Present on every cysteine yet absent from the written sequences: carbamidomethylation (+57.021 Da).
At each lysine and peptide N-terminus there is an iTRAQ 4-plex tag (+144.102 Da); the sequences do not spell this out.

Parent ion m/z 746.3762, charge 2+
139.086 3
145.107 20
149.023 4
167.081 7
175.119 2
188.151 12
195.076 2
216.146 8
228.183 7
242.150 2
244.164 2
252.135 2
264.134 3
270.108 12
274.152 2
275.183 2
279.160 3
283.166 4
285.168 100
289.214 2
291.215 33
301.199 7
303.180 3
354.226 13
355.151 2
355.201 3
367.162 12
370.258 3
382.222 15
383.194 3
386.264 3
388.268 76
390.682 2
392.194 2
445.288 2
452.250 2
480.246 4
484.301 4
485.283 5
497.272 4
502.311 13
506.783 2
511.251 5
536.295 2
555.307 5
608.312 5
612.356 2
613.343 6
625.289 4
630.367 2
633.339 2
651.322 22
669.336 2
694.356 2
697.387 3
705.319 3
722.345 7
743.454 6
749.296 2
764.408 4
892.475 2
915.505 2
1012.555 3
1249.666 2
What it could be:
#1 AS(ph)PPGDLQNPK: 0.99
Error: +0.3 ppm
Bonds covered: 9 of 10
Neutral mass: 1490.738 Da
Residues the ladder does not order: G5-D6
Ions assigned:
a1	188.151
b1	216.146
int LQ	242.150
int PPG	252.135
int PGD	270.108
b2-H3PO4	285.168
y1	291.215
a2	355.151
int PPGD	367.162
y2-H2O	370.258
b3-H3PO4	382.222
int PGDL	383.194
y2	388.268
int PPGDL	480.246
y3-H2O	484.301
y3-NH3	485.283
y3	502.311
y8^2	506.783
int PGDLQ	511.251
b5-H3PO4	536.295
y9^2	555.307
y4-H2O	612.356
y4-NH3	613.343
y4	630.367
b6-H3PO4	651.322
parent-H3PO4^2	697.387
y5	743.454
b6	749.296
b7-H3PO4	764.408
y7	915.505
y8	1012.555

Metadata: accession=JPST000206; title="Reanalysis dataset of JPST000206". Species sampled: Homo sapiens. Quantitative phosphoproteomics comparing a metastatic clone of the colorectal cancer cell line HCT116 with its non-metastatic parent clone. Recorded for this sample: strain: HCT116; material: cells; extract: IMAC phosphopeptide enrichment; itraq mix: metastatic clone (116, 117) and non-metastatic parent clone (114, 115). For digestion, trypsin was used. Acquired on LTQ Orbitrap Velos.